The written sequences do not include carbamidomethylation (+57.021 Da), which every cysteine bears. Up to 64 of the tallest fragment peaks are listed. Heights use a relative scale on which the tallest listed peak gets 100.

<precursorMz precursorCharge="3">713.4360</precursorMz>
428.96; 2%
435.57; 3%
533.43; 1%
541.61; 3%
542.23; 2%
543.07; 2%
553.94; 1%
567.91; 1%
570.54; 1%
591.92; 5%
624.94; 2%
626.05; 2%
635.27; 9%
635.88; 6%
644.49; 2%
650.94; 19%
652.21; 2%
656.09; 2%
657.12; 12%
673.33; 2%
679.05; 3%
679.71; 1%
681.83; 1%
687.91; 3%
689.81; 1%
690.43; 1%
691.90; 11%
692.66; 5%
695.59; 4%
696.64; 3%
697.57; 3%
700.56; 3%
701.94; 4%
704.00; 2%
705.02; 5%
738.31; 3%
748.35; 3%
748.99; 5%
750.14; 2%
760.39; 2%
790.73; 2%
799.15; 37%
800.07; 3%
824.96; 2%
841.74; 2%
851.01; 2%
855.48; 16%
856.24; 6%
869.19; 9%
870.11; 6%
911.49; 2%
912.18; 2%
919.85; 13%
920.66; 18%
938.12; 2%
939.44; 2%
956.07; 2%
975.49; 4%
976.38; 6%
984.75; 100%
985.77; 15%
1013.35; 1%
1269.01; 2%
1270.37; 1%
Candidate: AVEELTLISGQKPVITLAKK (0.99)
Intensity explained: 57%; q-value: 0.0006; Source protein: Large ribosomal subunit protein uL5 (rplE, A0A2T5IP92); Protein positions: 53-72; Species: Trichococcus patagoniensis
Peaks accounted for:
| m/z | ion |
|---|---|
| 542.23 | b5 |
| 591.92 | y11^2+ |
| 635.27 | b12^2+ or y12^2+ |
| 650.94 | y18-H2O^3+ |
| 657.12 | y18^3+ |
| 673.33 | y6 |
| 691.90 | y13^2+ |
| 738.31 | b7-H2O |
| 799.15 | y15^2+ |
| 855.48 | y16^2+ |
| 919.85 | y17^2+ |
| 984.75 | y18^2+ |

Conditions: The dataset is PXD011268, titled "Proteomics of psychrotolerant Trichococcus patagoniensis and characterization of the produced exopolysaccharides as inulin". The sample was taken from Trichococcus patagoniensis. Recorded for this sample: strain: DSM 18806T; material: cells; treatment: growth at 0 °C; extract: French press lysate, in-gel tryptic digest; fraction: gel slice d. Cleavage enzyme: trypsin. MS/MS on LTQ Orbitrap, fragmentation by CID. MS2 resolution: low (0.5 m/z tolerance).